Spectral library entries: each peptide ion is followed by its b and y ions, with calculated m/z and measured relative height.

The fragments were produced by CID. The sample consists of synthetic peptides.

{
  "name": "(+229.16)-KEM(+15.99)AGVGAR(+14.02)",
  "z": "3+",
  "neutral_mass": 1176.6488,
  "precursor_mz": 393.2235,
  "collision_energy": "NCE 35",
  "data": [[189.135, 4, "y1"], [208.634, 3, "y4++"], [237.145, 1, "y5++"], [244.158, 2, "b2++"], [260.172, 4, "y2"], [272.664, 6, "y6++"], [317.193, 100, "y3"], [346.181, 36, "y7++"], [353.194, 53, "b4++"], [358.265, 5, "b1"], [381.704, 73, "b5++"], [410.703, 2, "y8++"], [416.262, 24, "y4"], [431.239, 61, "b6++"], [459.749, 6, "b7++"], [473.283, 59, "y5"], [487.308, 49, "b2"], [495.268, 5, "b8++"], [544.320, 44, "y6"], [634.343, 5, "b3"], [705.380, 1, "b4"], [762.402, 1, "b5"]]
}

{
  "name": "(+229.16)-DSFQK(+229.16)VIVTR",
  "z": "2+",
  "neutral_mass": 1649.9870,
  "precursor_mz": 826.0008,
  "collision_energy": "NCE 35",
  "data": [[276.167, 1, "y2"], [345.197, 4, "b1"], [375.235, 2, "y3"], [488.319, 2, "y4"], [532.811, 2, "b5++"], [579.298, 1, "b3"], [582.345, 4, "b6++"], [587.388, 2, "y5"], [638.887, 12, "b7++"], [653.906, 100, "y9++"], [688.421, 9, "b8++"], [707.356, 3, "b4"], [738.945, 6, "b9++"], [944.645, 2, "y6"], [1064.614, 4, "b5"], [1072.704, 1, "y7"], [1163.682, 1, "b6"], [1219.772, 1, "y8"], [1276.767, 3, "b7"], [1306.804, 7, "y9"], [1375.835, 1, "b8"], [1476.883, 6, "b9"]]
}

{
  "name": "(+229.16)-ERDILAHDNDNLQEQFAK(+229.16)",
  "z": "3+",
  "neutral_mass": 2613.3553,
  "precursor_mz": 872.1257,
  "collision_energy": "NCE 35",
  "data": [[315.674, 2, "b3++"], [359.213, 4, "b1"], [376.276, 15, "y1"], [428.758, 3, "b5++"], [447.313, 19, "y2"], [464.277, 3, "b6++"], [515.314, 3, "b2"], [532.806, 13, "b7++"], [546.816, 2, "y7++"], [590.320, 78, "b8++"], [594.381, 26, "y3"], [603.838, 1, "y8++"], [630.341, 25, "b3"], [647.341, 12, "b9++"], [704.855, 100, "b10++"], [718.373, 1, "y10++"], [722.440, 27, "y4"], [743.425, 6, "b4"], [761.876, 40, "b11++"], [818.418, 36, "b12++"], [844.416, 24, "y12++"], [851.482, 38, "y5"], [856.509, 14, "b5"], [879.934, 3, "y13++"], [882.447, 18, "b13++"], [927.546, 20, "b6"], [936.476, 3, "y14++"], [946.969, 34, "b14++"], [979.541, 23, "y6"], [993.018, 18, "y15++"], [1010.998, 31, "b15++"], [1050.532, 4, "y16++"], [1064.605, 6, "b7"], [1084.532, 19, "b16++"], [1092.625, 9, "y7"], [1120.051, 5, "b17++"], [1128.582, 7, "y17++"], [1179.632, 9, "b8"], [1206.668, 27, "y8"], [1321.695, 3, "y9"], [1408.702, 4, "b10"], [1435.738, 16, "y10"], [1550.765, 4, "y11"], [1635.829, 1, "b12"]]
}

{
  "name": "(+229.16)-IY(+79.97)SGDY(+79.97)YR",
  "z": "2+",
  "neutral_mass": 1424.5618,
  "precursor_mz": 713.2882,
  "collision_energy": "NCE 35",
  "data": [[338.182, 3, "y2"], [343.254, 5, "b1"], [581.212, 25, "y3"], [586.284, 5, "b2"], [673.316, 100, "b3"], [696.239, 4, "y4"], [730.337, 2, "b4"], [753.260, 4, "y5"], [840.292, 5, "y6"], [845.364, 30, "b5"], [1083.322, 6, "y7"], [1088.394, 5, "b6"], [1251.457, 6, "b7"]]
}

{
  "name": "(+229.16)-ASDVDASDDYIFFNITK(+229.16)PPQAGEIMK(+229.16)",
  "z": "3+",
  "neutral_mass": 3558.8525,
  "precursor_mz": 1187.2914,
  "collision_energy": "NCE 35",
  "data": [[375.225, 1, "y4++"], [376.276, 4, "y1"], [503.266, 20, "b3"], [507.316, 5, "y2"], [600.336, 8, "y9++"], [602.335, 4, "b4"], [620.400, 11, "y3"], [717.362, 34, "b5"], [749.443, 3, "y4"], [778.965, 10, "y10++"], [788.399, 8, "b6"], [806.464, 10, "y5"], [829.489, 15, "y11++"], [875.431, 3, "b7"], [877.501, 9, "y6"], [886.031, 5, "y12++"], [943.053, 10, "y13++"], [990.458, 15, "b8"], [1005.560, 8, "y7"], [1016.587, 1, "y14++"], [1090.121, 10, "y15++"], [1102.613, 13, "y8"], [1105.485, 22, "b9"], [1146.663, 4, "y16++"], [1199.666, 100, "y9"], [1228.195, 12, "y17++"], [1229.631, 5, "b18++"], [1268.548, 10, "b10"], [1285.708, 12, "y18++"], [1342.186, 4, "b20++"], [1343.222, 6, "y19++"], [1377.705, 4, "b21++"], [1381.632, 15, "b11"], [1386.738, 1, "y20++"], [1422.256, 19, "y21++"], [1470.737, 6, "b23++"], [1479.770, 4, "y22++"], [1527.279, 4, "b24++"], [1528.700, 15, "b12"], [1556.923, 5, "y10"], [1592.799, 3, "b25++"], [1630.333, 3, "y25++"], [1657.971, 9, "y11"], [1675.769, 4, "b13"], [1771.055, 2, "y12"], [1789.812, 6, "b14"], [1885.098, 2, "y13"], [1902.896, 3, "b15"]]
}

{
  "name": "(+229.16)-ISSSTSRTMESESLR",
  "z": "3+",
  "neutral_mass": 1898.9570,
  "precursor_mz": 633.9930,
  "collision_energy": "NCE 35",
  "data": [[288.203, 2, "y2"], [343.254, 6, "b1"], [375.235, 26, "y3"], [430.286, 6, "b2"], [474.769, 14, "b7++"], [504.278, 5, "y4"], [517.318, 22, "b3"], [525.293, 5, "b8++"], [554.774, 6, "y9++"], [591.310, 44, "y5"], [598.290, 10, "y10++"], [604.350, 36, "b4"], [648.814, 2, "y11++"], [655.335, 46, "b10++"], [692.330, 8, "y12++"], [698.851, 14, "b11++"], [705.398, 12, "b5"], [720.352, 19, "y6"], [735.846, 6, "y13++"], [763.372, 100, "b12++"], [779.362, 45, "y14++"], [792.430, 24, "b6"], [806.888, 80, "b13++"], [851.393, 16, "y7"], [863.430, 62, "b14++"], [952.440, 26, "y8"]]
}

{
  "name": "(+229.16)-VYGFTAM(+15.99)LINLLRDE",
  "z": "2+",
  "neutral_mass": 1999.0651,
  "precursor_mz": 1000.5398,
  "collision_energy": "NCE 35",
  "data": [[696.392, 17, "b4"], [759.400, 17, "y6"], [868.477, 33, "b6"], [869.500, 100, "b13++"], [927.013, 83, "b14++"]]
}

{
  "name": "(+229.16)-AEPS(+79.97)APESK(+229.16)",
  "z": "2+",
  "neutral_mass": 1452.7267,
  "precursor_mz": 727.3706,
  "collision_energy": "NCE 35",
  "data": [[301.207, 13, "b1"], [345.205, 3, "y4++"], [376.276, 19, "y1"], [380.724, 2, "y5++"], [430.250, 100, "b2"], [463.308, 15, "y2"], [464.223, 5, "y6++"], [512.749, 6, "y7++"], [527.303, 10, "b3"], [577.271, 7, "y8++"], [592.350, 4, "y3"], [689.403, 47, "y4"], [694.301, 91, "b4"], [760.440, 33, "y5"], [765.338, 5, "b5"], [862.391, 1, "b6"], [927.439, 30, "y6"], [991.434, 5, "b7"], [1024.491, 39, "y7"], [1078.466, 4, "b8"], [1153.534, 1, "y8"]]
}

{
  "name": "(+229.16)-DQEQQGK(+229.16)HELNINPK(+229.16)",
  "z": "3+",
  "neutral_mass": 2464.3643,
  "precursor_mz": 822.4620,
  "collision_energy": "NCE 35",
  "data": [[345.197, 23, "b1"], [376.276, 24, "y1"], [407.753, 1, "y5++"], [473.256, 67, "b2"], [587.371, 22, "y3"], [597.346, 3, "y8++"], [602.298, 14, "b3"], [636.851, 30, "b7++"], [700.456, 14, "y4"], [705.380, 47, "b8++"], [730.357, 9, "b4"], [769.902, 100, "b9++"], [775.975, 4, "y9++"], [804.485, 36, "y10++"], [814.498, 14, "y5"], [826.444, 6, "b10++"], [858.415, 10, "b5"], [868.515, 6, "y11++"], [883.465, 68, "b11++"], [915.437, 4, "b6"], [927.582, 28, "y6"], [932.544, 16, "y12++"], [940.007, 48, "b12++"], [997.065, 84, "y13++"], [1045.555, 3, "b14++"], [1056.625, 10, "y7"], [1061.094, 21, "y14++"], [1193.684, 9, "y8"], [1272.695, 5, "b7"], [1409.754, 1, "b8"], [1651.880, 1, "b10"]]
}